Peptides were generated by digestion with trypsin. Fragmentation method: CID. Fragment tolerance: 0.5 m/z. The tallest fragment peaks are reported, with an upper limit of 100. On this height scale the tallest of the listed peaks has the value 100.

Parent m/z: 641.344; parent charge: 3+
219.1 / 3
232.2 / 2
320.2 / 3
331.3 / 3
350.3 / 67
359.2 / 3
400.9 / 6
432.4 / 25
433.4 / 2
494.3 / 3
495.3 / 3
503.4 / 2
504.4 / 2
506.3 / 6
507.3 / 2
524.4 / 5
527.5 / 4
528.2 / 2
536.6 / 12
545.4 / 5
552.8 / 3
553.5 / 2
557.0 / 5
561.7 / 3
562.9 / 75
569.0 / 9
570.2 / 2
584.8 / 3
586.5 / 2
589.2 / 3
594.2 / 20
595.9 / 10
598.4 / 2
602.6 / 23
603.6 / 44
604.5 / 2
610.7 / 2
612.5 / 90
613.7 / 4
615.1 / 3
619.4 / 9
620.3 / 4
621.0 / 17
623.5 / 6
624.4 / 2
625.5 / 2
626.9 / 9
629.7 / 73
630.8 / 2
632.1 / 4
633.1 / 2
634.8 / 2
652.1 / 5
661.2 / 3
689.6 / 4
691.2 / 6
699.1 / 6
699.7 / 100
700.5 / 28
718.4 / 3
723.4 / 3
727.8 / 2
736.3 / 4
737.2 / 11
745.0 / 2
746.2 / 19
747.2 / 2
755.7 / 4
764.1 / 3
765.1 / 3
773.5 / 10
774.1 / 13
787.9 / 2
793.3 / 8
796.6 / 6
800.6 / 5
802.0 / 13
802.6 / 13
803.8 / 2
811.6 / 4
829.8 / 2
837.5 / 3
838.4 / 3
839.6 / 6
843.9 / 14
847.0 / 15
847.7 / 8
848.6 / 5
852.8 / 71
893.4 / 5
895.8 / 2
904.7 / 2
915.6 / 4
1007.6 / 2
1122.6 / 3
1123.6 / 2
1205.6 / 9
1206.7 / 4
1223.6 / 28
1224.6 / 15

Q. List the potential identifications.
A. AFTGFIVDRDTPGITVGR, confident

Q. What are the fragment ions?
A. y7 (699.7); b11^2+ (612.5); y16^2+ (852.8); y7^2+ (350.3); b11-18^2+ (603.6); b11 (1223.6); y7 M+1 (700.5); y4 (432.4); y6 (602.6); y11^2+ (594.2); b14^2+ (746.2); b11 M+1 (1224.6); y16-18^2+ (843.9); y15^2+ (802.0); y10^2+ (536.6); b14-18^2+ (737.2); y14^2+ (773.5); y16^3+ (569.0); b6-18 (619.4); b15^2+ (796.6); b5 (524.4); y8 (800.6); b13^2+ (689.6); b6-18 M+1 (620.3); y9 (915.6); b12^2+ (661.2); y3 (331.3); b10 (1122.6); b3 (320.2); y4 M+1 (433.4); b10 M+1 (1123.6)